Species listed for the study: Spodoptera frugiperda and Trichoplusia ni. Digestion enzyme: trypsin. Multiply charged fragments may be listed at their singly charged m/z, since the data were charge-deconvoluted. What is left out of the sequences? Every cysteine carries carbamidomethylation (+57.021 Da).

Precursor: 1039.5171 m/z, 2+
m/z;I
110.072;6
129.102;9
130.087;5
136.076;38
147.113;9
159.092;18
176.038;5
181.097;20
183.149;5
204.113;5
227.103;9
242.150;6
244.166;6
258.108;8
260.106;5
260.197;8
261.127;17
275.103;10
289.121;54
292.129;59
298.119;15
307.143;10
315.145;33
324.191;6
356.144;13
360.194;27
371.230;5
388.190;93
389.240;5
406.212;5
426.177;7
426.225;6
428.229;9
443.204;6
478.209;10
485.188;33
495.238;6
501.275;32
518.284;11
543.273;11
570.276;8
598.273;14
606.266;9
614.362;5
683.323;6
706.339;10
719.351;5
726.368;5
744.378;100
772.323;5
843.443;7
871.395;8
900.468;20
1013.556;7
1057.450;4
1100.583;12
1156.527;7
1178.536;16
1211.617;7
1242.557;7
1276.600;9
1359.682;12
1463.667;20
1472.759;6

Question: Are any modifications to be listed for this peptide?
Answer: No modifications to list.

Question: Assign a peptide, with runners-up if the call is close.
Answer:
1. YQWQIMQSLGVPEEEIK 0.99

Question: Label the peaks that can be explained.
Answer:
129.102 y1-H2O
130.087 y1-NH3
136.076 imm(Y)
147.113 y1
159.092 imm(W)
260.197 y2
275.103 b2-NH3
292.129 b2
356.144 int PEE
371.230 y3-H2O
389.240 y3
428.229 int WQI
443.204 int QWQ
478.209 b3
485.188 int PEEE
518.284 y4
598.273 int PEEEI
606.266 b4
719.351 b5
726.368 y6-H2O
744.378 y6
843.443 y7
900.468 y8
1013.556 y9
1100.583 y10
1211.617 y11-NH3
1359.682 y12
1472.759 y13